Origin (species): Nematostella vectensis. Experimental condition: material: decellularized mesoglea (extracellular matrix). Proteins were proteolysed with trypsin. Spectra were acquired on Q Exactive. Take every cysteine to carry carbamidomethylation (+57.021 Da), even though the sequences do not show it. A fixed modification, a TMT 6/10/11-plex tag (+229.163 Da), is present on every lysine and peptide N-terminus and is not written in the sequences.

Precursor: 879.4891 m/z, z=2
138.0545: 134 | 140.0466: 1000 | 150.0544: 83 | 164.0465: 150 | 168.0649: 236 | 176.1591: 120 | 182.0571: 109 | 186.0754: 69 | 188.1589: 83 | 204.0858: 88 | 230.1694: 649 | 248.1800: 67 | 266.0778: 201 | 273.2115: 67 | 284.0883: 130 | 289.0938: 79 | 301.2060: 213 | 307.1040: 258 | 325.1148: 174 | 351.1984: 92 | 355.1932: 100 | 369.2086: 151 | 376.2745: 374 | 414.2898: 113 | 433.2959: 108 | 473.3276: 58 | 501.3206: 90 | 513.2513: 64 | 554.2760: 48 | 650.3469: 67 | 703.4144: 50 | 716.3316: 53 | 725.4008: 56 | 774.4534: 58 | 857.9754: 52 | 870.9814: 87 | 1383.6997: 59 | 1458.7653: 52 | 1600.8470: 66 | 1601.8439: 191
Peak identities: {"376.2745": "y1 +K", "725.4008": "y4 +SFD", "301.2060": "b1 +A", "414.2898": "b2 +L", "501.3206": "b3 +S", "703.4144": "b5 +TT", "774.4534": "b6 +A", "273.2115": "a1", "473.3276": "a3", "230.1694": "whole tag"}
Likeliest peptide: ALSTTASTASFDK, probability 99%
Modified residues: only the fixed ones | Monoisotopic mass: 1756.9613 Da | Error: +1.3 ppm | Protein match: Selenocysteine-specific elongation factor (NEMVEDRAFT_v1g165791, A7S2Z6) | Species: Nematostella vectensis | Order not fixed by the main ion series: S7-A9, S10-D12